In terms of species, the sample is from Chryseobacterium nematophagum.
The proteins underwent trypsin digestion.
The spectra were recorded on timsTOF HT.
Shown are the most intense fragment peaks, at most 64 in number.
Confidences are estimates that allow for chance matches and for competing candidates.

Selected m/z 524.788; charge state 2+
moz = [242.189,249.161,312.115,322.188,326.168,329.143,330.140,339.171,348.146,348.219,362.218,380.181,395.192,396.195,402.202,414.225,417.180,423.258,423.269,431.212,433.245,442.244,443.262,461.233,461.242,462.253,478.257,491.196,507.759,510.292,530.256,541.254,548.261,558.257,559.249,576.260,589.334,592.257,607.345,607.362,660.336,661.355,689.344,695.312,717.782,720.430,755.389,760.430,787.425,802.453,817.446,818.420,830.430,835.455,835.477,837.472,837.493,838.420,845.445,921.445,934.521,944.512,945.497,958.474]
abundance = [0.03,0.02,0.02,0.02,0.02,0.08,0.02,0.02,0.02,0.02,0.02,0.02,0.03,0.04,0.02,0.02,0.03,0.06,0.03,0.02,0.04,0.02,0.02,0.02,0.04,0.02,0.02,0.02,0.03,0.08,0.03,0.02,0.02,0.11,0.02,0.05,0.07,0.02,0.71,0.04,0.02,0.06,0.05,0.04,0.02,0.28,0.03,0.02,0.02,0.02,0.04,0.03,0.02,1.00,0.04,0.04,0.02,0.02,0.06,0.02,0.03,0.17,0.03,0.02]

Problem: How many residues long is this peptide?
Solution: Residues: 9.

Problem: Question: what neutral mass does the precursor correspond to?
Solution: 1047.561 Da, calculated as (m/z − 1.00728) × 2.

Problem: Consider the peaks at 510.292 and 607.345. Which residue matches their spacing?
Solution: The match is proline (P): gap 97.053, residue mass 97.053.

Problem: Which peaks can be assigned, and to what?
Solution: 423.258 -> y3 | 510.292 -> y4 | 607.345 -> y5 | 720.430 -> y6 | 835.455 -> y7 | 934.521 -> y8 | 329.143 -> b3 | 589.334 -> y5-H2O | 817.446 -> y7-H2O | 818.420 -> y7-NH3 | 312.115 -> b3-NH3 | 326.168 -> int(DLP) | 461.242 -> int(LPSY)

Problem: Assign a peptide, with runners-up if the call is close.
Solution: NVDLPSYLK
Confidence in the match: 99%